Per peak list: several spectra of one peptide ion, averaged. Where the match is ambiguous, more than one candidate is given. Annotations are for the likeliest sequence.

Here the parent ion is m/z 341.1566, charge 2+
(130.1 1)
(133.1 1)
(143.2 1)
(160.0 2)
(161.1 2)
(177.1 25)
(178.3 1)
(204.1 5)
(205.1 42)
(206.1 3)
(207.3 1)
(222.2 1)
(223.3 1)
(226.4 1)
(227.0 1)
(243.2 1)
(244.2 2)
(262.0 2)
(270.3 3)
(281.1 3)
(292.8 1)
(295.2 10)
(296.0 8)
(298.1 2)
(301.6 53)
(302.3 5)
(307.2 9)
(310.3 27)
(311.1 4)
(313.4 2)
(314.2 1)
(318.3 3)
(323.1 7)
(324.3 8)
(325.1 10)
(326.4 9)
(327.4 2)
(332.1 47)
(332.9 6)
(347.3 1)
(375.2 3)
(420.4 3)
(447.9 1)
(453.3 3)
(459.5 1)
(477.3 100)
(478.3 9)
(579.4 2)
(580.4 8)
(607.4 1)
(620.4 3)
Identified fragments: 204.1 y2; 307.2 y3; 420.4 y4; 477.3 y5; 580.4 y6; 205.1 b2; 375.2 b4; 244.2 b3-18; 177.1 a2; 332.1 parent-18^2+
Best hit: TCGICGK
Match confidence: very high, 98%
Modifications: none
Share of listed intensity explained: 54%
Source protein: Vitellogenin-2 (VTG2, P02845)
Taxon: Gallus gallus
Order taken from the database: G6-K7

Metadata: This sample is of Gallus gallus origin. Fragmentation type: CID. Fragment m/z values are accurate only to about 0.5.